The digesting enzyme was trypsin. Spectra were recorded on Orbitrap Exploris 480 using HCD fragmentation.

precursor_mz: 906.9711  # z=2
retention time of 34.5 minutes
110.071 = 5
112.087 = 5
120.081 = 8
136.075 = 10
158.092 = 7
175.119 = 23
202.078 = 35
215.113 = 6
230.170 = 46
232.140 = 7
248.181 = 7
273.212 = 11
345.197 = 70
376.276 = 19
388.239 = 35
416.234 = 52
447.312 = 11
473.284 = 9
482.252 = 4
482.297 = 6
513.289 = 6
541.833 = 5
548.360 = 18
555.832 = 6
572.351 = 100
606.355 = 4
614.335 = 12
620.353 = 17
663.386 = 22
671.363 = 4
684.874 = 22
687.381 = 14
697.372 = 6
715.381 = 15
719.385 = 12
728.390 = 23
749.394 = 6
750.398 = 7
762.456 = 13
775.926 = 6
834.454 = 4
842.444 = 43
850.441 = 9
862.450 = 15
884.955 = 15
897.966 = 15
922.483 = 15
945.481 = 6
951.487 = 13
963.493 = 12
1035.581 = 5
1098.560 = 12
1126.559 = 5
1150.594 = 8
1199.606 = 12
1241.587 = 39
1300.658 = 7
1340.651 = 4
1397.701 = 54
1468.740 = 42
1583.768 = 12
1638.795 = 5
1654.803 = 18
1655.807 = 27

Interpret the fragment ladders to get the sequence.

The 2+ precursor ion, m/z 906.9711, has neutral mass 1811.928 Da.

The y-ion series, read from the C-terminus, with a start of 19.018 (water plus a proton):
y1 175.119: +156.101 = R
y2 232.140: +57.021 = G
y? 473.284: +241.144 = a gap that may be L/I + Q (this step gives no order)
y? 572.351: +99.067 = V
y? 687.381: +115.030 = possibly D
y? 850.441: +163.060 = Y
y? 951.487: +101.046 = T
y? 1098.560: +147.073 = F
y? 1199.606: +101.046 = T
y? 1300.658: +101.052 = T
The last y ion falls 512.28 short of MH+, which corresponds to a gap that may be P + W, after taking off the terminal +229.16 (this step gives no order)

From the N-terminus, the b series, with one proton (1.007) as its origin:
b1 345.197: +344.190 = D with the terminal +229.16
b2 416.234: +71.037 = A
b3 513.289: +97.055 = P
b4 614.335: +101.046 = T
b5 715.381: +101.046 = T
b6 862.450: +147.069 = F
b7 963.493: +101.043 = T
b8 1126.559: +163.066 = Y
b9 1241.587: +115.028 = possibly D
b10 1340.651: +99.064 = V

These steps get as far as (tmt)-DAPTTFTY[115.028 Da]V[241.144 Da]GR, leaving the gaps open.

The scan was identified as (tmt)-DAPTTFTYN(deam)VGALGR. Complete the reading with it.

115.028: N(deam), 115.027 by calculation
241.144: GAL, 241.143 by calculation
Calculated mass 1811.926 Da; observed 1811.928 Da.

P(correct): 0.99
Fragment matches: 112.087 = R-NH3 immonium, 120.081 = F immonium, 136.075 = Y immonium, 158.092 = y1-NH3, 175.119 = y1, 215.113 = y2-NH3, 230.170 = whole tag, 232.140 = y2, 345.197 = b1, 388.239 = a2, 416.234 = b2, 473.284 = y5, 513.289 = b3, 572.351 = y6, 614.335 = b4, 687.381 = y7, 697.372 = b5-H2O, 715.381 = b5, 834.454 = a6, 850.441 = y8, 862.450 = b6, 897.966 = parent-H2O 2+, 945.481 = b7-H2O, 951.487 = y9, 963.493 = b7, 1098.560 = y10, 1126.559 = b8, 1199.606 = y11, 1241.587 = b9, 1300.658 = y12, 1340.651 = b10